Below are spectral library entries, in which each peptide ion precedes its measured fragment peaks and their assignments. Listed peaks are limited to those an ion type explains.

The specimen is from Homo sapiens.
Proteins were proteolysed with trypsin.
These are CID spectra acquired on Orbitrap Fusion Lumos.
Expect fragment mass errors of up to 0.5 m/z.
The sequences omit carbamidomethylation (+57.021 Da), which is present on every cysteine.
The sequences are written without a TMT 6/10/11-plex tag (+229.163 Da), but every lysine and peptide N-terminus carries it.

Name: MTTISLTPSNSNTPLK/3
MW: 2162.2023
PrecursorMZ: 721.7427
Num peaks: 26
293.9 8 y3++
376.3 34 y1+
377.4 9 y1+ M+1
489.3 28 y2+
586.4 100 y3+
587.5 34 y3+ M+1
594.2 78 y9++
644.7 11 y10++
676.4 17 b4+
677.5 8 b4+ M+1
682.4 21 b11++
687.4 24 y4+
688.5 7 y4+ M+1
744.7 8 y12++
745.4 18 b5-H2O+
746.5 7 b5-H2O+ M+1
763.4 7 b5+
780.8 25 b13-H2O++
789.4 27 b13++
801.3 15 y13++
876.6 17 b6+
885.8 12 b15-H2O++
977.7 62 b7+
1168.7 5 y9-H2O+
1169.8 9 y9-NH3+
1186.7 9 y9+
Conf.: secure

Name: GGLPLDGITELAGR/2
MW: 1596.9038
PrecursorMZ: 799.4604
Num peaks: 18
287.2 5 b1+
344.2 19 b2+
416.3 8 y4+
429.3 23 a3+
457.3 41 b3+
639.5 7 a5+
646.3 5 y6+
667.5 8 b5+
782.5 100 b6+
816.5 75 y8+
839.5 10 b7+
931.5 4 y9+
952.6 10 b8+
1123.7 4 y11-H2O+
1124.7 6 y11-NH3+
1125.5 4 y11-NH3+ M+1
1141.7 25 y11+
1182.7 5 b10+
Conf.: secure

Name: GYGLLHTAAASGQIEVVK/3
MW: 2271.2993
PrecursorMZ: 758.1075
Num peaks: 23
376.4 46 y1+
377.3 12 y1+ M+1
475.4 39 y2+
476.4 14 y2+ M+1
557.6 52 b9++
574.5 23 y3+
593.1 59 b10++
636.7 49 b11++
665.2 16 b12++
702.3 10 y12++
703.5 67 y4+
704.5 36 y4+ M+1
729.3 95 b13++
733.5 17 b5+
785.9 100 b14++
816.7 28 y5+
817.6 13 y5+ M+1
850.3 71 b15++
899.9 78 b16++
944.7 11 y6+
1001.6 23 y7+
1088.7 23 y8+
1089.7 12 y8+ M+1
Conf.: secure